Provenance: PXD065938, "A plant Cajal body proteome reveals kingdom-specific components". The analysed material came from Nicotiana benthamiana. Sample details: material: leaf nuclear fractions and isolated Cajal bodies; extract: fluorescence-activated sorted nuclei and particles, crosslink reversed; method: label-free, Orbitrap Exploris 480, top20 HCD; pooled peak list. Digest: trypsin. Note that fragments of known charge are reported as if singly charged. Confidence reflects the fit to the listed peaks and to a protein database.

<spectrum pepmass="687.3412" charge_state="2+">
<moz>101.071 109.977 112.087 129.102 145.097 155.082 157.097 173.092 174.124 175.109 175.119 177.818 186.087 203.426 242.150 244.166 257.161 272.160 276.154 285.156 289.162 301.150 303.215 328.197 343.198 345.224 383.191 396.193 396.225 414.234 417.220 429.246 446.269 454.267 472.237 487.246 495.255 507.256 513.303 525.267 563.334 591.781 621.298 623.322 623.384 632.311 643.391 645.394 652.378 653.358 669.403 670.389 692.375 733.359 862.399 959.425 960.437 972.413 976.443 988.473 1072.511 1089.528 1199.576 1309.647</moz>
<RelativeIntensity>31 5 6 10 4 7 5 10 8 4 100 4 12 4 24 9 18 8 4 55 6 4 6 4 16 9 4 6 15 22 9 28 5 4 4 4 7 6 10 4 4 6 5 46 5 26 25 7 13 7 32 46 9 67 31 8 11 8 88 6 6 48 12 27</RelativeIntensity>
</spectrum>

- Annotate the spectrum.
  175.119 y1 | 976.443 y8 | 733.359 y6 | 285.156 b3 | 1089.528 y9 | 862.399 y7 | 101.071 immonium Q | 632.311 y5 | 242.150 QL internal | 257.161 a3 | 1199.576 b11 | 186.087 GQ internal | 129.102 a2 | 417.220 y3 | 959.425 y8-NH3 | 495.255 b5-NH3 | 289.162 y2 | 1072.511 y9-NH3 | 112.087 immonium R-NH3 | 157.097 b2

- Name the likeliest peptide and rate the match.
  VGQLNETSQQNR
Est. probability: 99%

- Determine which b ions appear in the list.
  b2, b3 and b11.

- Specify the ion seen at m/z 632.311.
  Peak at m/z 632.311, assigned y5: the last 5 residues (SQQNR), charge 1+.

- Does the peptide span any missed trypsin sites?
  None present.

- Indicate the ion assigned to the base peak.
  m/z 175.119 is assigned as y1, that is, the last residue (R), charge 1+.